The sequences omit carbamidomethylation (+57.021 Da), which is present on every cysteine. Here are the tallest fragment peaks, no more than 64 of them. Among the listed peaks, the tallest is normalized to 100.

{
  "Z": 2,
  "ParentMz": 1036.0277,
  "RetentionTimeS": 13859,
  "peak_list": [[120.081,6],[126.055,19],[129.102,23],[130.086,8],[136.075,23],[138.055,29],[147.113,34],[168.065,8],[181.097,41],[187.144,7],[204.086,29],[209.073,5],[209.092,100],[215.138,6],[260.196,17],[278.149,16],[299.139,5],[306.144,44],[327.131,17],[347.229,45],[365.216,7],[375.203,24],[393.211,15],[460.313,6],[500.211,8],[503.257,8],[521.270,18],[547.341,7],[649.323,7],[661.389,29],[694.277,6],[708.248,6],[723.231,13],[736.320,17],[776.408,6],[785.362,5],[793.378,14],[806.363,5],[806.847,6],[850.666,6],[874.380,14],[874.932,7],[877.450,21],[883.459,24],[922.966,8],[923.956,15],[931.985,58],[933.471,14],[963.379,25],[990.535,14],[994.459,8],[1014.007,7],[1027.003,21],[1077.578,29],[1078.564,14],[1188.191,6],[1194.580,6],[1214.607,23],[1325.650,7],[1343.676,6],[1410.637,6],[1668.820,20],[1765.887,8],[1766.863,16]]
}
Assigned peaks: 129.10 [y1-H2O+], 130.09 [y1-NH3+], 147.11 [y1+], 181.10 [a2+], 187.14 [int. IT-CO], 209.09 [b2+], 215.14 [int. IT], 260.20 [y2+], 278.15 [a3+], 306.14 [b3+], 347.23 [y3+], 393.21 [int. PPPT], 460.31 [y4+], 521.27 [int. PPPTQ], 547.34 [y5+], 649.32 [int. PPPTQQ], 661.39 [y6+], 776.41 [y7+], 806.36 [b15++], 874.93 [y16-NH3++], 877.45 [y8+], 883.46 [y16++], 922.97 [y17-H2O++], 931.99 [y17++], 990.54 [y9+], 994.46 [b9+], 1027.00 [precursor-H2O++], 1077.58 [y10+], 1194.58 [b11+], 1325.65 [y12-NH3+], 1410.64 [b13+], 1765.89 [y16+]
Sequence: [Gln->pyro-Glu]-QPPPPTQQHSITDNSLSLK [99%]
Mods: cyclisation to pyroglutamate on the N-terminus; Formula: C90H143N25O31; Calculated monoisotopic mass: 2070.0382 Da; Mass error: +1.3 ppm; Intensity explained: 60%; Observed mass: 2070.041 Da; Order not fixed by the main ion series: Q1-P2, P4-H9

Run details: Derived from Homo sapiens. The sample: material: ejaculated spermatozoa. The experiment used HCD for fragmentation.